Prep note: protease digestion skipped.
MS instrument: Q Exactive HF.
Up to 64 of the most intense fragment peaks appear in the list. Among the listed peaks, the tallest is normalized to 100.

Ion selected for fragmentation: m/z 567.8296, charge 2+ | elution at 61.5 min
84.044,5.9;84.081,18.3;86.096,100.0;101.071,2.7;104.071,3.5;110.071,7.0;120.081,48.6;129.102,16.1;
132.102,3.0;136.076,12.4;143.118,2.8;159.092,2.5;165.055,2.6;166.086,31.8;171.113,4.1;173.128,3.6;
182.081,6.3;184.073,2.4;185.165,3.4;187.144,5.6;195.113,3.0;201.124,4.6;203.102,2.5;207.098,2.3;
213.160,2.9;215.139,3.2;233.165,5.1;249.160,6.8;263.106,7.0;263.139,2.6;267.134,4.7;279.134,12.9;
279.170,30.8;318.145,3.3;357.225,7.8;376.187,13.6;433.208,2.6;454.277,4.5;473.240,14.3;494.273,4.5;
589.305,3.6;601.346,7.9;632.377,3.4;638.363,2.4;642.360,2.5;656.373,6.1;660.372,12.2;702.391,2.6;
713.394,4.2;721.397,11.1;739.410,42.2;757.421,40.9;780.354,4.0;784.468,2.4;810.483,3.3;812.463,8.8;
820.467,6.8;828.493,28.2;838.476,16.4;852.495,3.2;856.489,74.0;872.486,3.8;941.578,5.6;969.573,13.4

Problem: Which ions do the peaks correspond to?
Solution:
166.09: y1
279.17: y2
215.14: b2
656.37: b6
757.42: b7
856.49: b8
969.57: b9
638.36: b6-H2O
739.41: b7-H2O
838.48: b8-H2O
187.14: a2
828.49: a8
941.58: a9
173.13: TV-CO internal
185.17: VL-CO internal
201.12: TV internal
203.10: TT internal
213.16: VL internal
357.23: IRS internal
454.28: IRSP internal
86.10: immonium L/I
120.08: immonium F

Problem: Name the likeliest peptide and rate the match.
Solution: TIRSPTTVLF, 0.99

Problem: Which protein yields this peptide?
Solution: DNA-binding protein RFX7 (RFX7, Q2KHR2, Homo sapiens), residues 443 to 452.

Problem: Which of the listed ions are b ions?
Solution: b2, b6, b7, b8 and b9.